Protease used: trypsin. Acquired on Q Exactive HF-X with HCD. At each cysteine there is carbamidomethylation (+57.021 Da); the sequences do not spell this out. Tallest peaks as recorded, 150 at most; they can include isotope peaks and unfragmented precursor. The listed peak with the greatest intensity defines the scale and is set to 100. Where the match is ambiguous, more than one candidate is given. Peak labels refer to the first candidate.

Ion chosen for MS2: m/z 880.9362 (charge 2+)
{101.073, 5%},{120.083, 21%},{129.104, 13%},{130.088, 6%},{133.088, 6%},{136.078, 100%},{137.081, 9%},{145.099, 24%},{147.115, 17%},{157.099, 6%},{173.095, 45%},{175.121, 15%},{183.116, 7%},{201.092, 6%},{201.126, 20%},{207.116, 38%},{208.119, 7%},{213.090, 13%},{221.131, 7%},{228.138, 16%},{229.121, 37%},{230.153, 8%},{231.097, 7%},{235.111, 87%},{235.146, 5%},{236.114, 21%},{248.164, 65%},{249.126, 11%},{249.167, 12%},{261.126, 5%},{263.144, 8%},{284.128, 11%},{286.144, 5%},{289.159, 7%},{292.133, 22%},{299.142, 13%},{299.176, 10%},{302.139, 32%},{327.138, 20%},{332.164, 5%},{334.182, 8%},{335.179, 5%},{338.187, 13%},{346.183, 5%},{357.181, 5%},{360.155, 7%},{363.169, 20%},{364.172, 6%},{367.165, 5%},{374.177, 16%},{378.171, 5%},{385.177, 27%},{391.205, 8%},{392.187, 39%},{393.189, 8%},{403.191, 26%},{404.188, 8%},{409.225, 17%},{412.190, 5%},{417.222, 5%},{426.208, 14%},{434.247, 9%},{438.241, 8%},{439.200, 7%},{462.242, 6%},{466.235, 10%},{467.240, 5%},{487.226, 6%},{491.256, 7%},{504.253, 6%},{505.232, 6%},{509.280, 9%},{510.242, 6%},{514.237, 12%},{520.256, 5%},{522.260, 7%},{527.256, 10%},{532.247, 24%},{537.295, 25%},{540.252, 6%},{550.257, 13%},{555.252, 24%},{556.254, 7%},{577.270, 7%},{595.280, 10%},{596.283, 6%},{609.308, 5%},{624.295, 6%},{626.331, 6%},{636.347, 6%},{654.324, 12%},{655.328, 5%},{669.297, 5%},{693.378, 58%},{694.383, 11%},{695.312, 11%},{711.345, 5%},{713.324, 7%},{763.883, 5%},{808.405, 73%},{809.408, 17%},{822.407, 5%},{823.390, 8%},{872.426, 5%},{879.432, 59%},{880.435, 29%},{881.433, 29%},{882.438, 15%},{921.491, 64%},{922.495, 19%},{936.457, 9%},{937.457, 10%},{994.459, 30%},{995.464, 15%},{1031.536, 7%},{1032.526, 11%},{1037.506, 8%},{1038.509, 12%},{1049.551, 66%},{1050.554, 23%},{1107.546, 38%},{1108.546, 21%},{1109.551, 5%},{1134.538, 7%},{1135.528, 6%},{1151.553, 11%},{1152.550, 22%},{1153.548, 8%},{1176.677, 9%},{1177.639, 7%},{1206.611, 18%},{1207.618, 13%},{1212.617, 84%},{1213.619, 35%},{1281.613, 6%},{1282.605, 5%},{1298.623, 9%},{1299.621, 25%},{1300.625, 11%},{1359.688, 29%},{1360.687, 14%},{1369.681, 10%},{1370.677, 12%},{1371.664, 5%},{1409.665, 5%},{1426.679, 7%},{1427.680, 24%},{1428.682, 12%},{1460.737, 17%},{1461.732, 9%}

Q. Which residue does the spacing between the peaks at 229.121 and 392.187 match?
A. Here the gap is 163.066, a match for tyrosine (Y) with its residue mass of 163.063.

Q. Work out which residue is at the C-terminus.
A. It is lysine (K).

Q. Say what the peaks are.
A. 101.07 immonium Q, 129.10 y1-18, 130.09 y1-17, 136.08 immonium Y, 137.08 immonium Y isotope, 147.12 y1, 201.13 a2, 229.12 b2, 284.13 DPA internal, 363.17 AYQ internal, 364.17 AYQ internal isotope, 374.18 b3-18, 392.19 b3, 393.19 b3 isotope, 426.21 VYY internal, 438.24 y3, 491.26 YVID internal, 509.28 y4, 527.26 a4, 555.25 b4, 556.25 b4 isotope, 626.33 a5, 654.32 b5, 655.33 b5 isotope, 711.35 y6, 872.43 p-17(2+), 994.46 y9, 995.46 y9 isotope, 1032.53 b9-18, 1107.55 y10, 1108.55 y10 isotope, 1109.55 y10 2nd isotope, 1206.61 y11, 1207.62 y11 isotope, 1369.68 y12, 1370.68 y12 isotope

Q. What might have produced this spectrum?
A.
* EVYYVIDPASDAYQK: good

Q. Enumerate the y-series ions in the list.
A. y1, y3, y4, y6, y9, y10, y11 and y12.